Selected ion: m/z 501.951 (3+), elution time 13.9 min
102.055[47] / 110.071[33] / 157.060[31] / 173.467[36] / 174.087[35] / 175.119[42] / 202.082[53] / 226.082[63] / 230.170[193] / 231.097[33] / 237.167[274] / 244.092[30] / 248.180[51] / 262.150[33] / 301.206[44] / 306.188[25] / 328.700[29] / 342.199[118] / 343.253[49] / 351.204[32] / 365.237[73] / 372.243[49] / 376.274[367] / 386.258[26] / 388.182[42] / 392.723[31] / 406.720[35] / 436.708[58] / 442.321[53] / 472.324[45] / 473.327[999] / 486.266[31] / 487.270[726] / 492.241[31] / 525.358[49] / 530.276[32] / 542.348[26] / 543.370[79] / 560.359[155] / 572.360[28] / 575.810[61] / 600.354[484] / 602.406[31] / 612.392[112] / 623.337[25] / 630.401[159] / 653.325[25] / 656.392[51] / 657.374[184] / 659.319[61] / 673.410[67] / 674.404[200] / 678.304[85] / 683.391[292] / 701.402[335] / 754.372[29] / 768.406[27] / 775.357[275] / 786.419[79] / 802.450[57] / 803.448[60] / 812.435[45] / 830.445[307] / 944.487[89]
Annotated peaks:
| m/z | ion |
|---|---|
| 102.055 | immonium E |
| 174.087 | internal-NS-28 |
| 202.082 | internal-NS |
| 226.082 | internal-EN-18 |
| 230.170 | intact tag |
| 231.097 | internal-TE |
| 237.167 | y2^2 |
| 244.092 | internal-EN |
| 301.206 | b1 |
| 328.700 | y4-18^2 |
| 372.243 | b2 |
| 376.274 | y1 |
| 473.327 | y2 |
| 487.270 | b3 |
| 542.348 | y3-18 |
| 560.359 | y3 |
| 572.360 | a4 |
| 600.354 | b4 |
| 656.392 | y4-18 |
| 657.374 | y4-17 |
| 673.410 | a5 |
| 674.404 | y4 |
| 683.391 | b5-18 |
| 701.402 | b5 |
| 786.419 | y5-17 |
| 802.450 | a6 |
| 803.448 | y5 |
| 812.435 | b6-18 |
| 830.445 | b6 |
| 944.487 | b7 |
Shortlist:
1) [TMT6plex]-AADLTENSPK[TMT6plex] (99%)
Molecular formula: C59[13C]8H112N14[15N]2O22
Calculated mass: 1502.8346 Da
Explained intensity: 74%
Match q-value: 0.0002
Protein: Uncharacterized protein (CTHT_0000170, G0RXS0)
Location: 192-201
Taxon: Chaetomium thermophilum
Stretches of unproven order: none

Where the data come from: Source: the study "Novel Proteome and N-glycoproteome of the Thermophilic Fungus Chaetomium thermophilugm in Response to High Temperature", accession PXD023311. The sample originates from Thermochaetoides thermophila. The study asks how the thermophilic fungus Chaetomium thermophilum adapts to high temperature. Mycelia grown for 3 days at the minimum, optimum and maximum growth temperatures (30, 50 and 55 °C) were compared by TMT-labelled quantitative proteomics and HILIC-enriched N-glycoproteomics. Conditions of this sample: strain: CGMCC 3.17990; material: mycelium; medium: CCM medium; time: 3 days growth; temperature: 30, 50 and 55 °C mixed in one TMT set; fraction: 10. Proteins were digested with trypsin. The mass spectrometer used was Q Exactive Plus, with HCD as the fragmentation method.